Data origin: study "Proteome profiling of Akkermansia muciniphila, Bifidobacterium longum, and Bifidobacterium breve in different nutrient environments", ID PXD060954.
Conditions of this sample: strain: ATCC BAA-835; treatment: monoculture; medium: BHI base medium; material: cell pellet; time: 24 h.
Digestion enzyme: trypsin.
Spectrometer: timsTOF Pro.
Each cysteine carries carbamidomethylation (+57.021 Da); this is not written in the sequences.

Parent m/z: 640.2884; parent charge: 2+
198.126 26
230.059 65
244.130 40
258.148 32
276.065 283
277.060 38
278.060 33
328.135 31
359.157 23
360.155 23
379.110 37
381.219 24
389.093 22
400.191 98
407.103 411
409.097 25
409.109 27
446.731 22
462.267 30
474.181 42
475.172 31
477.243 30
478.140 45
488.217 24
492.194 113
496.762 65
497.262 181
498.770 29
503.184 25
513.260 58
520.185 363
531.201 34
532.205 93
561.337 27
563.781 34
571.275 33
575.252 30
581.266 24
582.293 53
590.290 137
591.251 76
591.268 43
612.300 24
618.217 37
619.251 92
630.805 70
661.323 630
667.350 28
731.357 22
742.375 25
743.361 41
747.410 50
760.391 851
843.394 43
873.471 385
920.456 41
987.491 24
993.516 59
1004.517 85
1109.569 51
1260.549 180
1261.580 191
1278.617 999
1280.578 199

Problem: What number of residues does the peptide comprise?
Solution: It contains 11 residues.

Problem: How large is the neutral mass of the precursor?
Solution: 1278.562 Da, found by subtracting 1.00728 from the m/z and multiplying the difference by 2.

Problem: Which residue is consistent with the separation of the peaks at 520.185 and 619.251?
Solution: Difference 99.066, in line with valine (V) (residue mass 99.068).

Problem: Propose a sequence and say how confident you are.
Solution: CDMIVANDVSR
P(correct): 0.99

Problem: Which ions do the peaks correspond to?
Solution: b2 = 276.07, int(DMI) = 360.16, a3 = 379.11, b3-H2O = 389.09, b3 = 407.10, a4 = 492.19, b4 = 520.19, y5 = 590.29, b5 = 619.25, y6 = 661.32, y7-H2O = 742.38, y7-NH3 = 743.36, y7 = 760.39, y8 = 873.47, y9-NH3 = 987.49, y9 = 1004.52